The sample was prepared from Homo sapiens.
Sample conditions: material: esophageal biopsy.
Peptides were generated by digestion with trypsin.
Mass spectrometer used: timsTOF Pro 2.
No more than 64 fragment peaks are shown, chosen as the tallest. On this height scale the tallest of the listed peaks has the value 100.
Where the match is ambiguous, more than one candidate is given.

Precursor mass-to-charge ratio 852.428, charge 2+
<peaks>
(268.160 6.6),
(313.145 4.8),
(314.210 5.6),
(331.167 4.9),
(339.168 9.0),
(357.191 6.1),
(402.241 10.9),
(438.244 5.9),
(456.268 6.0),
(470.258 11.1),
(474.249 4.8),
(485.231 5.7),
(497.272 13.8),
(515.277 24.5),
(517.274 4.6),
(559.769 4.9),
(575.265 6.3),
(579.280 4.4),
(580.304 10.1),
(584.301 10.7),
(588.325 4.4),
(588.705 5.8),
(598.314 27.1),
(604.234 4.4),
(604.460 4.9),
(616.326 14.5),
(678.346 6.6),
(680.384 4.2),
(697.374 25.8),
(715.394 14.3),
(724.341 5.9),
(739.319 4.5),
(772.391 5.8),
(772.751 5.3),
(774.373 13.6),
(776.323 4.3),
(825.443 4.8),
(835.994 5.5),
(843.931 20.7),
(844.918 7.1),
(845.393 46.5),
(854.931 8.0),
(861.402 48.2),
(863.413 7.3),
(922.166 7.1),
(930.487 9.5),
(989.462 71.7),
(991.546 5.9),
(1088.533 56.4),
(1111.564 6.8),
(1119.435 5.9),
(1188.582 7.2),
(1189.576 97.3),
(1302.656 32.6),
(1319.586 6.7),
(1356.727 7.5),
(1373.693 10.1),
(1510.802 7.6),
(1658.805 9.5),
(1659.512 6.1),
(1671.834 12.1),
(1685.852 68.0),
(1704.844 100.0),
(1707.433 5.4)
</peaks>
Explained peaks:
402.241	y3 +NLR
517.274	y4 +D
774.373	y6 +QE
861.402	y7 +S
989.462	y8 +Q
1088.533	y9 +V
1189.576	y10 +T
1302.656	y11 +L
1373.693	y12 +A
515.277	b6
616.326	b7 +T
715.394	b8 +V
930.487	b10 +QS
678.346	y12-H2O++
313.145	b4-H2O
497.272	b6-H2O
598.314	b7-H2O
697.374	b8-H2O
825.443	b9-H2O
Ranked matches: {"TGTAALTVQSQEDNLR": "99%"}
Calculated monoisotopic mass: 1702.8486 Da
Intensity explained: 49%
Observed mass: 1702.841 Da
Specificity: one end was not made by the enzyme
Residues whose order the peaks leave open: T1-A4, Q11-E12, N14-R16